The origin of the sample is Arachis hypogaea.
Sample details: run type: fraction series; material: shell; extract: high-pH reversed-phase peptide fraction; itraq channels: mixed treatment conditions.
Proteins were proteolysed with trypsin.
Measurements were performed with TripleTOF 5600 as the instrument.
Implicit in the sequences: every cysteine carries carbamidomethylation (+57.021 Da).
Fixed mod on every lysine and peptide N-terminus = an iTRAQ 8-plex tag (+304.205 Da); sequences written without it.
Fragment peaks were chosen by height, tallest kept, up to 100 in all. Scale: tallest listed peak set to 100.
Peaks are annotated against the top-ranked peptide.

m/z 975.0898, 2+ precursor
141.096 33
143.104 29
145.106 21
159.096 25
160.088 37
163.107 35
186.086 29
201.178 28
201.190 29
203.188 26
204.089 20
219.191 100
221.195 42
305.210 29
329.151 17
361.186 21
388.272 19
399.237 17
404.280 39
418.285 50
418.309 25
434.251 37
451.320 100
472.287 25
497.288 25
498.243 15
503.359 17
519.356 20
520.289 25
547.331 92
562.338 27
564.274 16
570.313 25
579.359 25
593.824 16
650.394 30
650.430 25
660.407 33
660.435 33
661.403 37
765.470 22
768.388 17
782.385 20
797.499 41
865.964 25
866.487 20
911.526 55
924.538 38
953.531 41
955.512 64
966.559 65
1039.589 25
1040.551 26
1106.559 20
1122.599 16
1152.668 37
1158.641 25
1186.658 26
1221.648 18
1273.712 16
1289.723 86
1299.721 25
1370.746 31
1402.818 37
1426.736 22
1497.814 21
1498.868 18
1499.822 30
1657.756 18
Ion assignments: 305.210 cleaved tag | 451.320 y1 | 520.289 b7++ | 547.331 b2 | 593.824 b8++ | 660.435 b3 | 911.526 b5 | 966.559 p-NH3++ | 1039.589 b7 | 1152.668 y8 | 1186.658 b8 | 1289.723 y9 | 1299.721 b9 | 1402.818 y10
Possible peptides:
  LELHNAGFLAQK 99%
Modified residues: only the fixed ones; Formula: C75[13C]14H145N23[15N]2O23; Monoisotopic mass: 1948.1356 Da; Error: +15.1 ppm; Share of listed intensity explained: 30%; Bonds covered: 8 of 11; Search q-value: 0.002; Measured neutral mass: 1948.165 Da